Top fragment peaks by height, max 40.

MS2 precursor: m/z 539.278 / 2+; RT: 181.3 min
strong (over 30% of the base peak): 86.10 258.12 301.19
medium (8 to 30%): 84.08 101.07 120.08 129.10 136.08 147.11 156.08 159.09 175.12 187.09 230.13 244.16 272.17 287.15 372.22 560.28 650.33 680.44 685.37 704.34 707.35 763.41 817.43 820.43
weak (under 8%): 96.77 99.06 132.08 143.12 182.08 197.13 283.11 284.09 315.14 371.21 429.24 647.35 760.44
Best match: AWLFM[Carbamidomethyl]GAPK, 0.50
Measured neutral mass: 1076.541 Da
Peaks accounted for:
  147.11 y(1)
  244.16 y(2)
  372.22 y(4)
  560.28 y(5)
  707.35 y(6)
  820.43 y(7)
  258.12 b(2)
  371.21 b(3)
  129.10 y(1)-H2O
  230.13 a(2)
  84.08 immonium K-NH3
  86.10 immonium L/I
  120.08 immonium F
  159.09 immonium W

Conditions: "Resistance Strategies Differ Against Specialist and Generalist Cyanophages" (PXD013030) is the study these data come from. The sample: organism: Synechococcus; treatment: cyanophage infection. Digestion of the proteins employed trypsin. Fragmentation: HCD; instrument: Q Exactive.